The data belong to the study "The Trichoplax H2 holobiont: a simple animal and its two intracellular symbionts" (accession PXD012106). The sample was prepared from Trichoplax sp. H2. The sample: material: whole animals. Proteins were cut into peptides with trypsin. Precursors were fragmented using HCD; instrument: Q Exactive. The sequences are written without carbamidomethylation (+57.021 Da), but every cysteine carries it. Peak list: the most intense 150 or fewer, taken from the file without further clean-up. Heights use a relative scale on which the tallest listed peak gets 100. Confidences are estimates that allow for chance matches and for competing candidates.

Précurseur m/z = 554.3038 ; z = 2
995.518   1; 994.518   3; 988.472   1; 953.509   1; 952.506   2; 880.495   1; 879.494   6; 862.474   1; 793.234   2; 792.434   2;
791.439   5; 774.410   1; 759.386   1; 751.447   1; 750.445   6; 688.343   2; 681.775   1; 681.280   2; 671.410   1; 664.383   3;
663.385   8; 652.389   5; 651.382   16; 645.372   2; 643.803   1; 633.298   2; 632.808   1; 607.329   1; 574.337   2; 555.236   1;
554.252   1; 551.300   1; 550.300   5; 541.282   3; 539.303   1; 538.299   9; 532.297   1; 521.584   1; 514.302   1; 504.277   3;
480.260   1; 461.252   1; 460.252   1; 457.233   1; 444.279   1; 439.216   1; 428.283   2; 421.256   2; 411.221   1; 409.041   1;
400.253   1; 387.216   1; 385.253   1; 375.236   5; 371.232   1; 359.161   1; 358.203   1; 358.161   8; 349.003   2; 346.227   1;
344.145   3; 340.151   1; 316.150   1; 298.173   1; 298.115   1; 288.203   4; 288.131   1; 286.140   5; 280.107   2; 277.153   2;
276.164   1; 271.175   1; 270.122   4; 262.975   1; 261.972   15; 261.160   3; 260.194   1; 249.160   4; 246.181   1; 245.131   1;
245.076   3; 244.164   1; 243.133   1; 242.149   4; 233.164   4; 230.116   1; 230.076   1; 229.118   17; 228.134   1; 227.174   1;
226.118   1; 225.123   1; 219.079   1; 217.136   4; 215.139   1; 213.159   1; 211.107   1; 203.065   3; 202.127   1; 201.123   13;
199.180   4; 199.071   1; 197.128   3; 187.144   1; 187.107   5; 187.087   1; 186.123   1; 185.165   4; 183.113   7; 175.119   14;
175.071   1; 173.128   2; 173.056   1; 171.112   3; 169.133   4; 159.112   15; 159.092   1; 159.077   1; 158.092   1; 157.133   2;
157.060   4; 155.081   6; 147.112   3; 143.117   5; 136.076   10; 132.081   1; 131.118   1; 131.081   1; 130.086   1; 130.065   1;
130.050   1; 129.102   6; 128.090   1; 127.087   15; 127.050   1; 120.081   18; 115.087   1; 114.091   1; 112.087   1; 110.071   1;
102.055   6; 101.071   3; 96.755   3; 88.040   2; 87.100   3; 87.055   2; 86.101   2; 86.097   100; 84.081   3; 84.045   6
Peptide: LDEVLYSLR
Certainty: 0.99
Other contenders: nothing close
Modified residues: none
Chemical formula: C50H82N12O16
Calculated monoisotopic mass: 1106.5972 Da
Share of listed intensity explained: 49%
Bond coverage: 8 of 8
What each peak is: y1 at 175.119, y2 at 288.203, y3 at 375.236, y4 at 538.299, y5 at 651.382, y6 at 750.445, y7 at 879.494, y8 at 994.518, b2 at 229.118, b3 at 358.161, b4 at 457.233, y1-NH3 at 158.092, y2-NH3 at 271.175, y7-NH3 at 862.474, b2-H2O at 211.107, b3-H2O at 340.151, b4-H2O at 439.216, a2 at 201.123, int(VL-CO) at 185.165, int(VL) at 213.159, int(DE) at 245.076, int(LY-CO) at 249.160, int(LY) at 277.153, int(DEV) at 344.145, Imm-E-H2O at 84.045, Imm-L/I at 86.097, Imm-D at 88.040, Imm-E at 102.055, Imm-R-NH3 at 112.087, Imm-Y at 136.076, Imm-L/I M+1 at 87.100, a2 M+1 at 202.127, b3 M+1 at 359.161, y4 M+1 at 539.303, y5 M+1 at 652.389, y6 M+1 at 751.447, y7 M+1 at 880.495, y8 M+1 at 995.518